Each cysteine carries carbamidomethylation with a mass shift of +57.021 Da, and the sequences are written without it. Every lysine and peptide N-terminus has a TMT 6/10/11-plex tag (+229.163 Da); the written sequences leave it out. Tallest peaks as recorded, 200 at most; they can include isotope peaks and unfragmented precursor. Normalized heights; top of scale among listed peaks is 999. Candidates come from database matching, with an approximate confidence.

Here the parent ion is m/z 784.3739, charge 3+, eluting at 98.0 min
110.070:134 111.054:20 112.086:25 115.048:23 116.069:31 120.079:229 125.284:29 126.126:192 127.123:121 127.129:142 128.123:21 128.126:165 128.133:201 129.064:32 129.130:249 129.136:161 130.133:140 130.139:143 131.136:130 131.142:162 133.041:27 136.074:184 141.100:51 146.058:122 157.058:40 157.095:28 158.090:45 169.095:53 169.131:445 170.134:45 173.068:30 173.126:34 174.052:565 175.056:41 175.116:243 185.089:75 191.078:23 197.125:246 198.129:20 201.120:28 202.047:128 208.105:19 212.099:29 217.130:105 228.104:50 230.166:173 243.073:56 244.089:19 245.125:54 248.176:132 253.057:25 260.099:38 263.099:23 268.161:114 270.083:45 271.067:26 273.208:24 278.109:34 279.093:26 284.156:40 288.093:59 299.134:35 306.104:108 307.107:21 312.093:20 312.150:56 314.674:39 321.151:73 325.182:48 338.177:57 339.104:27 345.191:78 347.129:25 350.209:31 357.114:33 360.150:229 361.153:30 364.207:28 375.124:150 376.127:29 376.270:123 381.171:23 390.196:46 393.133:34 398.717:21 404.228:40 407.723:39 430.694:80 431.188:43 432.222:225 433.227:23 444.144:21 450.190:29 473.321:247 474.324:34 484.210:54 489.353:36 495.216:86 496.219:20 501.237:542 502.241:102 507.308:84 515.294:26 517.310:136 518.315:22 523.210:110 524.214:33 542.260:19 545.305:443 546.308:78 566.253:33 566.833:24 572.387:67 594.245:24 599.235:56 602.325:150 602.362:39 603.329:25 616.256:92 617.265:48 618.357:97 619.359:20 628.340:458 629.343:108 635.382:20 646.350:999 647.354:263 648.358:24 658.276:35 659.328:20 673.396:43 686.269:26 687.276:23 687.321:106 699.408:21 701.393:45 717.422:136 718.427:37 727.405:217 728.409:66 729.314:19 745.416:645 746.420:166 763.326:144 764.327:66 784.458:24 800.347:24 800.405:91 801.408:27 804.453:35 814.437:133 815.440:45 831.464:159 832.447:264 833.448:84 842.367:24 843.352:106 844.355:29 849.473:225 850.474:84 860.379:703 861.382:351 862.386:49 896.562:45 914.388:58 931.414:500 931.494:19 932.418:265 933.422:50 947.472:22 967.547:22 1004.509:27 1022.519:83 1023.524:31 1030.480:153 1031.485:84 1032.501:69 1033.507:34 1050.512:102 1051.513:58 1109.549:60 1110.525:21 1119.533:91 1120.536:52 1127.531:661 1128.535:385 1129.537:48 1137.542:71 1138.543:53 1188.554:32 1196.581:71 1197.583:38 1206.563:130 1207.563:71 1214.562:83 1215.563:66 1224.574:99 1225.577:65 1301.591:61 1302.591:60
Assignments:
175.116  y1
338.177  y2
501.237  y3
616.256  y4
763.326  y5
860.379  y6
430.694  y6 2+
931.414  y7
1030.480  y8
1127.531  y9
1214.562  y10
1301.591  y11
345.191  b1
432.222  b2
545.305  b3
646.350  b4
745.416  b5
832.447  b6
1050.512  b7
1137.542  b8
1224.574  b9
158.090  y1-NH3
321.151  y2-NH3
484.210  y3-NH3
599.235  y4-NH3
842.367  y6-H2O
843.352  y6-NH3
914.388  y7-NH3
628.340  b4-H2O
727.405  b5-H2O
814.437  b6-H2O
1032.501  b7-H2O
1119.533  b8-H2O
1206.563  b9-H2O
404.228  a2
517.310  a3
618.357  a4
717.422  a5
804.453  a6
1022.519  a7
1109.549  a8
1196.581  a9
141.100  internal AP-CO
157.095  internal SP-CO
169.095  internal AP
169.131  internal PV-CO
173.126  internal SL-CO
185.089  internal SP
197.125  internal PV
201.120  internal SL
217.130  internal PF-CO
245.125  internal PF
263.099  internal FD
268.161  internal PVA
278.109  internal SW[Dioxidation]-CO
279.093  internal DY
284.156  internal SPV
288.093  internal SW[Dioxidation]-H2O
306.104  internal SW[Dioxidation]
360.150  internal PFD
375.124  internal SW[Dioxidation]S-H2O
393.133  internal SW[Dioxidation]S
431.188  internal APFD
523.210  internal PFDY
686.269  internal PFDYY
112.086  R-NH3 immonium
120.079  F immonium
136.074  Y immonium
230.166  tag ion
126.126  reporter
127.123  reporter
127.129  reporter
128.123  reporter
128.126  reporter
128.133  reporter
129.130  reporter
129.136  reporter
130.133  reporter
130.139  reporter
131.136  reporter
131.142  reporter
170.134  internal PV-CO isotope
198.129  internal PV isotope
307.107  internal SW[Dioxidation] isotope
361.153  internal PFD isotope
376.127  internal SW[Dioxidation]S-H2O isotope
433.227  b2 isotope
502.241  y3 isotope
518.315  a3 isotope
524.214  internal PFDY isotope
546.308  b3 isotope
617.265  y4 isotope
619.359  a4 isotope
629.343  b4-H2O isotope
647.354  b4 isotope
648.358  b4 2nd isotope
687.276  internal PFDYY isotope
718.427  a5 isotope
728.409  b5-H2O isotope
746.420  b5 isotope
764.327  y5 isotope
815.440  b6-H2O isotope
833.448  b6 isotope
844.355  y6-NH3 isotope
861.382  y6 isotope
862.386  y6 2nd isotope
932.418  y7 isotope
933.422  y7 2nd isotope
1023.524  a7 isotope
1031.485  y8 isotope
1033.507  b7-H2O isotope
1051.513  b7 isotope
1120.536  b8-H2O isotope
1128.535  y9 isotope
1129.537  y9 2nd isotope
1138.543  b8 isotope
1197.583  a9 isotope
1207.563  b9-H2O isotope
1215.563  y10 isotope
1225.577  b9 isotope
1302.591  y11 isotope
Assignment: DSLTVSW[Dioxidation]SSPVAPFDYYR - 90%
Modified residues: dioxidation on W7 | Formula: C105[13C]4H156N23[15N]O34 | Precursor mass error: -13.7 ppm | Share of listed intensity explained: 79% | Bonds covered: 17 of 17 | Organism: Mus musculus

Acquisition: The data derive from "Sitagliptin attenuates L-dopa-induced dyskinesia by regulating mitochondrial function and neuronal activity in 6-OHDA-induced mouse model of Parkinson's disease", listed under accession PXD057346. The biological source of the sample is Mus musculus. Conditions of this sample: run type: fraction series; material: striatum; mixed conditions: vehicle + L-dopa and sitagliptin + L-dopa; fraction: fraction 07. The protein sample was treated with trypsin for digestion. Instrument used: Orbitrap Exploris 240. Fragmentation used: HCD.